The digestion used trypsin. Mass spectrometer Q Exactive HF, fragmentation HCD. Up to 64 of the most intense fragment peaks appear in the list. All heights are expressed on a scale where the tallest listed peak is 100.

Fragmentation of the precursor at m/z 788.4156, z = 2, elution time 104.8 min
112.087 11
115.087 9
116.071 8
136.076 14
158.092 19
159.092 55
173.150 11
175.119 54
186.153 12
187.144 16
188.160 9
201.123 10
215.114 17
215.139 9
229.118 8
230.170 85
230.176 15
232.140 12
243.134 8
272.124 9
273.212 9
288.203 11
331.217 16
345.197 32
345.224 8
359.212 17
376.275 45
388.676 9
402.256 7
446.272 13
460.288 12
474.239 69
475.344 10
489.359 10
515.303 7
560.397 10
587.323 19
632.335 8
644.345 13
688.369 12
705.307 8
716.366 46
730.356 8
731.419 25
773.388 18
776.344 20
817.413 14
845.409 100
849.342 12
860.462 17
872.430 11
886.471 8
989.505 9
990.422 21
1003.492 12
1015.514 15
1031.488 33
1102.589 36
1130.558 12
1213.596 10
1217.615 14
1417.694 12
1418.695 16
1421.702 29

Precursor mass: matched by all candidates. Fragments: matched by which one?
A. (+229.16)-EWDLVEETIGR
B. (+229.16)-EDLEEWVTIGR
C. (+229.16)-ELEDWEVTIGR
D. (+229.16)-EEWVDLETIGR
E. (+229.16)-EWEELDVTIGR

Answer B: (+229.16)-EDLEEWVTIGR. Count the b and y ions that match: 7 for A, 16 for B, 10 for C, 7 for D and 8 for E.

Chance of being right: 99%
Peak annotations:
112.09  imm. R-17
158.09  y_1-17
159.09  imm. W
175.12  y_1
187.14  internal TI-28
201.12  internal VT
215.11  y_2-17
215.14  internal TI
229.12  internal DL
230.17  whole tag
232.14  y_2
243.13  internal LE
331.22  a_1
345.22  y_3
359.21  b_1
446.27  y_4
474.24  b_2
587.32  b_3
688.37  a_4
716.37  b_4
731.42  y_6
817.41  a_5
845.41  b_5
860.46  y_7
989.51  y_8
1003.49  a_6
1031.49  b_6
1102.59  y_9
1130.56  b_7
1213.60  b_8-18
1217.62  y_10